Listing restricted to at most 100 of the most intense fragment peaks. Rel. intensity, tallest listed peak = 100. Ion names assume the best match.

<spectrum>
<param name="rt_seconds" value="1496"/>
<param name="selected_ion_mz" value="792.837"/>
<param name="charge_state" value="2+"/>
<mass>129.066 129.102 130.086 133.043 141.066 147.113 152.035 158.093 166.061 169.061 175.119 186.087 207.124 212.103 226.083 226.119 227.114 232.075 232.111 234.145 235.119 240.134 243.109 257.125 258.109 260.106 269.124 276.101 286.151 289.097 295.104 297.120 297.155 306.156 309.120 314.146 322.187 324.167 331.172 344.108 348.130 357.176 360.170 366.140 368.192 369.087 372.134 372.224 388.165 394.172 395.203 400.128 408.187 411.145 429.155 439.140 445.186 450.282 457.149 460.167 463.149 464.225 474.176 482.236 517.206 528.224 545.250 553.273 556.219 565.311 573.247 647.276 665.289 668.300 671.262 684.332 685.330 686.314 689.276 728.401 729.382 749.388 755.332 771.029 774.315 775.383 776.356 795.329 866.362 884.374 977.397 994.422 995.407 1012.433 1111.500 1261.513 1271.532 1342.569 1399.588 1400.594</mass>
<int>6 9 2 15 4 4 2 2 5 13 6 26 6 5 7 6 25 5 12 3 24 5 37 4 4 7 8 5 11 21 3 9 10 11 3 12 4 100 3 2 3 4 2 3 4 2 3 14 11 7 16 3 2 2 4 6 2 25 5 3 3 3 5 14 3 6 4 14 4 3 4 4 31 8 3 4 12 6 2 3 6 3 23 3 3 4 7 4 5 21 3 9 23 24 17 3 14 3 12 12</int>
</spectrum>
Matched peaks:
y2+: 227.114
y3+: 324.167
y4+: 395.203
y5+: 482.236
y6+: 553.273
y7+: 668.300
y8+: 755.332
y9+: 884.374
y10+: 1012.433
y11+: 1111.500
y12+: 1271.532
y13+: 1342.569
y14+: 1399.588
b2+: 186.087
b3+: 243.109
b4+: 314.146
b5+: 474.176
b6+: 573.247
b13+: 1261.513
y3-H2O+: 306.156
y5-H2O+: 464.225
y9-H2O+: 866.362
y10-H2O+: 994.422
y10-NH3+: 995.407
b2-NH3+: 169.061
b3-NH3+: 226.083
b4-NH3+: 297.120
b5-NH3+: 457.149
b6-NH3+: 556.219
a2+: 158.093
a4+: 286.151
a6+: 545.250
int. GA: 129.066
int. PH-CO: 207.124
int. AC[+57.0215]: 232.075
int. C[+57.0215]V-CO: 232.111
int. PH: 235.119
int. QGA: 257.125
int. QE: 258.109
int. C[+57.0215]V: 260.106
int. GAC[+57.0215]: 289.097
int. VQE: 357.176
int. C[+57.0215]VQ: 388.165
int. QESD: 460.167
int. C[+57.0215]VQE: 517.206
imm(C(cam)): 133.043
y14+ M+1: 1400.594
Peptide call: GQGAC[+57.0215]VQESDASAPHA
Posterior probability: 0.99
Calculated mass: 1583.6634 Da
Explained intensity: 69%
Protein: Insulin-like growth factor-binding protein 1 (IGFBP1, P08833)
Protein positions: 100-115
Organism: Homo sapiens

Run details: The analysed material came from Homo sapiens. Fragmentation used: HCD.